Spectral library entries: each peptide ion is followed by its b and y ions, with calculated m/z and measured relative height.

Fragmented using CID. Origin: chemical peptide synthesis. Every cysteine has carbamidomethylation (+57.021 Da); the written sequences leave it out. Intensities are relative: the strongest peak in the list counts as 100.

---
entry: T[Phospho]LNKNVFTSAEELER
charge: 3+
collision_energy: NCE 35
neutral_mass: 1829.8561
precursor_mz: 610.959
masses: [175.119, 209.126, 269.125, 273.648, 295.105, 304.162, 326.147, 338.169, 373.688, 375.681, 409.148, 417.246, 449.215, 467.727, 499.739, 537.243, 541.262, 543.255, 546.288, 578.774, 590.796, 643.295, 647.817, 651.286, 675.331, 707.816, 711.865, 746.368, 750.355, 764.358, 768.886, 825.428, 828.879, 833.400, 897.423, 934.448, 998.471, 1081.516, 1085.503, 1156.540]
heights: [5, 2, 1, 2, 10, 22, 4, 3, 5, 4, 4, 31, 10, 15, 25, 11, 11, 16, 32, 100, 18, 14, 3, 9, 69, 28, 2, 28, 20, 32, 10, 3, 21, 27, 8, 16, 6, 1, 2, 2]
assignment: ["y1", "y3++", "b4++", "y4++", "b2", "y2", "b5++", "y5++", "y6++", "b6++", "b3", "y3", "b7++", "y8++", "b8++", "b4", "y9++", "b9++", "y4", "b10++", "y10++", "b11++", "y11++", "b5", "y5", "b12++", "y12++", "y6", "b6", "b13++", "y13++", "y14++", "b14++", "y7", "b7", "y8", "b8", "y9", "b9", "b10"]

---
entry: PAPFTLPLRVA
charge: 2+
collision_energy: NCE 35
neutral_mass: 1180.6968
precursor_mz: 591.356
masses: [345.224, 385.250, 413.218, 458.784, 497.298, 507.311, 514.266, 542.829, 546.832, 555.361, 627.350, 668.445, 769.493, 916.561, 1013.614]
heights: [1, 1, 5, 4, 2, 100, 3, 5, 6, 31, 9, 7, 11, 2, 19]
assignment: ["y3", "y7++", "b4", "y8++", "b9++", "y9++", "b5", "y10++", "b10++", "y5", "b6", "y6", "y7", "y8", "y9"]

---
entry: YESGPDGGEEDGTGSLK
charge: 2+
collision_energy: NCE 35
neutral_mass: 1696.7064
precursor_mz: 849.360
masses: [293.113, 347.229, 380.145, 404.250, 437.167, 505.298, 562.320, 582.754, 631.281, 649.246, 659.792, 677.346, 703.307, 706.268, 763.289, 767.829, 806.389, 892.332, 935.432, 992.453, 1021.375, 1049.475, 1136.401, 1164.501, 1261.554, 1294.471, 1318.576, 1405.608, 1438.524, 1551.608]
heights: [6, 2, 3, 4, 2, 2, 18, 2, 21, 12, 18, 11, 100, 2, 2, 3, 14, 4, 8, 16, 4, 37, 10, 4, 18, 2, 13, 15, 1, 2]
assignment: ["b2", "y3", "b3", "y4", "b4", "y5", "y6", "y12++", "y13++", "b6", "y14++", "y7", "y15++", "b7", "b8", "y16++", "y8", "b9", "y9", "y10", "b10", "y11", "b11", "y12", "y13", "b13", "y14", "y15", "b15", "b16"]